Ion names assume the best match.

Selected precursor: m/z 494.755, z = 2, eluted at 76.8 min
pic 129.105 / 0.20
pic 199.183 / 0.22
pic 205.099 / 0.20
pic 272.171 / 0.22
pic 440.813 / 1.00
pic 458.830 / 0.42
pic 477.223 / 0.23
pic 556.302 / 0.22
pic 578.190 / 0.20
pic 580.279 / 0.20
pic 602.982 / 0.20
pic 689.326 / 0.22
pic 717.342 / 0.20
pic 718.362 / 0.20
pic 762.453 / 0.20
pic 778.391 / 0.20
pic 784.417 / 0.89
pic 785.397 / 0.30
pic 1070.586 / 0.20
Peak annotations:
* 272.17 = y(2) +PR
* 556.30 = y(4) +FH
* 784.42 = y(6) +DL
* 205.10 = b(2) +GF
* 580.28 = b(5) +DLF
* 717.34 = b(6) +H
Possible identities:
1. GFDLFHPR [98%]
Modified residues: none
Chemical formula: C47H65N13O11
Intensity explained: 34%
Bond coverage: 4 of 7
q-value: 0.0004
From protein: FAD dependent oxidoreductase (D915_008922, A0A4E0QTE3)
Residues: 394-401
Taxon: Fasciola hepatica
Precursor neutral mass: 987.495 Da
Residues whose order the peaks leave open: G1-F2, D3-L4, P7-R8

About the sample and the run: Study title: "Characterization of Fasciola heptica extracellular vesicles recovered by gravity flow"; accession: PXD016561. Species of origin: Fasciola hepatica. Recorded for this sample: material: extracellular vesicles from excretory-secretory products; time: adult stage, 5 h culture; extract: gravity flow dialysis isolation. The peptides result from digestion with trypsin.